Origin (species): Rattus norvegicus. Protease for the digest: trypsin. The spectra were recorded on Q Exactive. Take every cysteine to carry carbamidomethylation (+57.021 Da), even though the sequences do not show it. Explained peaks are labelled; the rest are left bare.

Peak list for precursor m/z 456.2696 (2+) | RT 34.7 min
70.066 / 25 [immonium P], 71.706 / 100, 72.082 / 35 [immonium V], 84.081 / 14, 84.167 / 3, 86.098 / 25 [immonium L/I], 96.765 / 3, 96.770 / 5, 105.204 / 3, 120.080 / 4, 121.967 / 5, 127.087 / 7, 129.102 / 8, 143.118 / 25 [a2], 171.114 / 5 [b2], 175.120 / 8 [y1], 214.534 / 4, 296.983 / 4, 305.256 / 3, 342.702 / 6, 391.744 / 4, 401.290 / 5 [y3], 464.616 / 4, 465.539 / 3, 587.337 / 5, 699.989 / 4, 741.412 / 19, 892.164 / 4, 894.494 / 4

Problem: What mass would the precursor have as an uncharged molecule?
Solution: Neutral mass: 910.525 Da; formula: (m/z − 1.00728) × 2.

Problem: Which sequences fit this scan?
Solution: {"AVGPADIIR": 0.95}

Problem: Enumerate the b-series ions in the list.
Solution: b2.

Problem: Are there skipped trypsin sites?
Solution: Count: 0.

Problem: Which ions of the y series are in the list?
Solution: y1 and y3.

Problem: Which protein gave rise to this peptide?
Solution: Probable imidazolonepropionase (Amdhd1, D4AAV1), residues 137 to 145.